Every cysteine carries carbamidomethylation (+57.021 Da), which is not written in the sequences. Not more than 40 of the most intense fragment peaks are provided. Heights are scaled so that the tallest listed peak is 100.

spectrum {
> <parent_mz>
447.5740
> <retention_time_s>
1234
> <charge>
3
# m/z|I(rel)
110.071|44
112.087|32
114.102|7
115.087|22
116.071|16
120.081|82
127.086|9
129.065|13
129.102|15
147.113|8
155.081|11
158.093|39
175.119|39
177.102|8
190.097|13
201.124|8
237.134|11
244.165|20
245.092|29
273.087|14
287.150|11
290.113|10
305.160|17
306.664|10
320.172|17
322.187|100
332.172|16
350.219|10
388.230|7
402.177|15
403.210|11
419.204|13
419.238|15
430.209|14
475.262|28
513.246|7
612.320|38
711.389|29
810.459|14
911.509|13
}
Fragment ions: y1 175.12, y3 388.23, y4 475.26, y5 612.32, y5²⁺ 306.66, y6 711.39, y7 810.46, y8 911.51, b2 155.08, b4 430.21, y1-NH3 158.09, b5-H2O 513.25, a2 127.09, internal TV 201.12, internal VH 237.13, immonium H 110.07, immonium R-NH3 112.09, immonium F 120.08
Proposed peptide: PGFQTVVHSVNR
Est. probability: 0.99
Other possibilities: none in contention
Mods: none | Formula: C59H93N19O17 | Theoretical neutral mass: 1339.6997 Da | Mass error: +0.4 ppm | Intensity explained: 52% | Cleavages seen: 8 of 11 | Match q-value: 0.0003 | Neutral mass: 1339.700 Da | Order not shown by the fragments: P1-G2, F3-Q4, V10-N11

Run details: Proteolytic enzyme: trypsin. The instrument used was Q Exactive.